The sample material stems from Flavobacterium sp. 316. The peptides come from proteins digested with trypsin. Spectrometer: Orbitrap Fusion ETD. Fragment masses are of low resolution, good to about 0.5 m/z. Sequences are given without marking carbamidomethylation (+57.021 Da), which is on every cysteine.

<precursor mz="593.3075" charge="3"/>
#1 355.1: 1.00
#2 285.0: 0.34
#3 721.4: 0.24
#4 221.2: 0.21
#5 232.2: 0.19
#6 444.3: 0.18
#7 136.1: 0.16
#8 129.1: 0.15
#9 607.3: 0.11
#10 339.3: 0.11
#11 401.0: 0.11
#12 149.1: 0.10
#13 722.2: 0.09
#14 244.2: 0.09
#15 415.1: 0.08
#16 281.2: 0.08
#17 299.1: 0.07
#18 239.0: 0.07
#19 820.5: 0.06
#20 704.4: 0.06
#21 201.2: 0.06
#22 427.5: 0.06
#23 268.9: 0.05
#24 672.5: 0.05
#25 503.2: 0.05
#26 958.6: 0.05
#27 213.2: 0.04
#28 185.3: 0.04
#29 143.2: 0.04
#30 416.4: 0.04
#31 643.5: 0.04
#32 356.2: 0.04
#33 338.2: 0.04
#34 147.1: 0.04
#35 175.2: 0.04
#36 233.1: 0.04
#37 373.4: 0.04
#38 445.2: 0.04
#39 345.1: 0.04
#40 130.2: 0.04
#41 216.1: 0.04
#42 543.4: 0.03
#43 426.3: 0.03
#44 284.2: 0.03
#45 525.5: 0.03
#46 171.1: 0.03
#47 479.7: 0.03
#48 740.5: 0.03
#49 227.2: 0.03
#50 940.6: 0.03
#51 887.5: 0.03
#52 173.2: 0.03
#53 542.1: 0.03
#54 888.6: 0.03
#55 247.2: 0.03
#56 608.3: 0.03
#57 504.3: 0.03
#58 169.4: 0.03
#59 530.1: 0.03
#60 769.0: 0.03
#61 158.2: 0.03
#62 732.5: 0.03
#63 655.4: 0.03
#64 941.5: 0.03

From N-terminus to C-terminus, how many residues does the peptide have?
Peptide length = 16 residues.

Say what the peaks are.
175.2 = y1; 232.2 = y2; 607.3 = y5; 721.4 = y6; 820.5 = y7; 543.4 = b5; 672.5 = b6; 887.5 = b8; 958.6 = b9; 213.2 = b2-NH3; 655.4 = b6-NH3; 444.3 = y4 or b4; 136.1 = immonium Y; 608.3 = y5 isotope; 722.2 = y6 isotope

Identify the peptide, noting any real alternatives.
1. KTITVETNAVNYPDGR [secure, 99%]

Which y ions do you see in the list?
y1, y2, y5, y6 and y7.

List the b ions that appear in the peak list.
b5, b6, b8 and b9.

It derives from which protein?
DUF1573 domain containing protein (NU08_2508, A0A444VY44, Flavobacterium anhuiense), residues 101 to 116 (not unique: other genes encoding it, 1).